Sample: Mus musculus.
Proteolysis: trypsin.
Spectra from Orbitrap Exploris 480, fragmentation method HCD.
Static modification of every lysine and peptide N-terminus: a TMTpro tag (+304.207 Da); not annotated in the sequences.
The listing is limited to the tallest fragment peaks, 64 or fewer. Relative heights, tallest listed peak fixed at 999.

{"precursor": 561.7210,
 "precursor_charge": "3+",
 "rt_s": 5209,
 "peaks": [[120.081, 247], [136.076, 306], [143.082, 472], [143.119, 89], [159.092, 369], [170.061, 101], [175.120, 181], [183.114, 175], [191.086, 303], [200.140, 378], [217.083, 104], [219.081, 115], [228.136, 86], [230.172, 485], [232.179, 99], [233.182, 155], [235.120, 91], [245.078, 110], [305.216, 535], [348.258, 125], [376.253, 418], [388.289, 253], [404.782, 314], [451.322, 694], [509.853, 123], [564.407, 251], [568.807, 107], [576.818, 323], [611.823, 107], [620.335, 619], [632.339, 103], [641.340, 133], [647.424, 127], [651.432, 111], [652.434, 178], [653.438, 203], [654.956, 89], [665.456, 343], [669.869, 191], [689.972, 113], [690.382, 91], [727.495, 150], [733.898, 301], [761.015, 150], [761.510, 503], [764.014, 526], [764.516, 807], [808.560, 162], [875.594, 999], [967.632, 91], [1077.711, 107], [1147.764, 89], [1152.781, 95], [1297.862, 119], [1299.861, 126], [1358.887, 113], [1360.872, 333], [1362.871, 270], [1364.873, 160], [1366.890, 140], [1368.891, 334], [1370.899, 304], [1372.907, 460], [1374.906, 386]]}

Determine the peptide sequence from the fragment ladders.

Neutral precursor mass: 1682.141 Da, from m/z 561.7210 at charge 3+.

In the y series, reading runs from the C-terminus and begins at water plus a proton (19.018):
y1 451.322: +432.304 = K(+304.21)
y2 564.407: +113.085 = L/I
y3 665.456: +101.049 = T
y5 875.594: +210.138 = perhaps L/I + P (order unknown)
How far from the last y ion to MH+? 807.55 = perhaps A + K(+304.21), after taking off the terminal +304.21 (order unknown)

b series | from N-terminus | start H+ (1.007):
b1 376.253: +375.246 = A with the terminal +304.21
b2 808.560: +432.307 = K(+304.21)

Combined: AK[210.138 Da]TLK. These steps give only the mass of each gap. I and L are not distinguished.

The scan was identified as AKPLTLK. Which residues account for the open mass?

210.138 Da is PL, whose residues add up to 210.137.
Peptide mass: 1682.128 Da (calculated).

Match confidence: almost certain
Interpreted peaks: 875.59 y_5, 451.32 y_1, 305.22 whole tag, 761.51 y_4-NH3, 376.25 b_1, 665.46 y_3, 404.78 b_2^2, 564.41 y_2, 808.56 b_2, 348.26 a_1, 509.85 b_4^2